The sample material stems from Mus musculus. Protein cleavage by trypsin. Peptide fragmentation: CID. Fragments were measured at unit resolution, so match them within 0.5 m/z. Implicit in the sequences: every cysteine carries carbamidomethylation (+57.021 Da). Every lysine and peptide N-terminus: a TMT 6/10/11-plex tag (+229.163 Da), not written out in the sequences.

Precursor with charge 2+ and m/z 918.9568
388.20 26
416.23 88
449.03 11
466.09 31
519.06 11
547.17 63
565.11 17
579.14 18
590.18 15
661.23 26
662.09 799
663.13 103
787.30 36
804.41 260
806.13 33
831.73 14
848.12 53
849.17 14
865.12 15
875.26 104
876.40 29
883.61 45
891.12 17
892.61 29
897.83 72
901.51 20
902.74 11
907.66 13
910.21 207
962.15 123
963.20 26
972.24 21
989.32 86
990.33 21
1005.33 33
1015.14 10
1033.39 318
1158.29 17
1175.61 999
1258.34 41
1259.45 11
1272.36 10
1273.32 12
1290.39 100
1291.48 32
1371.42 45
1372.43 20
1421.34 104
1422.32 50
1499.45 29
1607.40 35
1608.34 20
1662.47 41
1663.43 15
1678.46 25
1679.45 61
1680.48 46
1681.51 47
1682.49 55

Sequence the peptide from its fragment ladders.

Precursor m/z 918.9568 at 2+ works out to 1835.899 Da neutral mass.

Series: y; read from: C-terminus; start: water plus a proton (19.018):
y? 466.09: +447.07 = an unread stretch
y? 579.14: +113.05 = L/I
y? 804.41: +225.27 = a gap that fits P + Q (order open)
y? 875.26: +70.85 = A
y? 989.32: +114.06 = N
y? 1175.61: +186.29 = W
y? 1290.39: +114.78 = D
y? 1421.34: +130.95 = M
Step from the final y ion to the whole peptide (MH+): 415.57 = W with the terminal +229.16

Beginning at a proton (1.007), read the b ions from the N-terminus:
b1 416.23: +415.22 = W with the terminal +229.16
b2 547.17: +130.94 = M
b3 662.09: +114.92 = D
b4 848.12: +186.03 = W
b5 962.15: +114.03 = N
b6 1033.39: +71.24 = A
b8 1258.34: +224.95 = a gap that fits P + Q (order open)
b9 1371.42: +113.08 = L/I
b10 1499.45: +128.03 = Q
b11 1662.47: +163.02 = Y
(MH+ - H2O) less the final b ion: 156.43 = R

The steps fix WMDWNA<224.95>LQYR, where a mass stands for residues that they leave open. L is written for L/I.

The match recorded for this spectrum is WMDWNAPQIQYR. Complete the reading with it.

- PQ: calculated 225.111, observed 224.95
Its calculated mass is 1835.898 Da, and the precursor gives 1835.899.

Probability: 0.99
Ions assigned: a1 at 388.20 | b1 at 416.23 | y3 at 466.09 | b2 at 547.17 | y4 at 579.14 | b3 at 662.09 | b3 isotope at 663.13 | y6-NH3 at 787.30 | y6 at 804.41 | b4 at 848.12 | b4 isotope at 849.17 | y7 at 875.26 | y7 isotope at 876.40 | b5 at 962.15 | b5 isotope at 963.20 | y8-NH3 at 972.24 | y8 at 989.32 | y8 isotope at 990.33 | a6 at 1005.33 | b6 at 1033.39 | y9 at 1175.61 | b8 at 1258.34 | b8 isotope at 1259.45 | y10 at 1290.39 | y10 isotope at 1291.48 | b9 at 1371.42 | b9 isotope at 1372.43 | y11 at 1421.34 | y11 isotope at 1422.32 | b10 at 1499.45 | b11 at 1662.47 | b11 isotope at 1663.43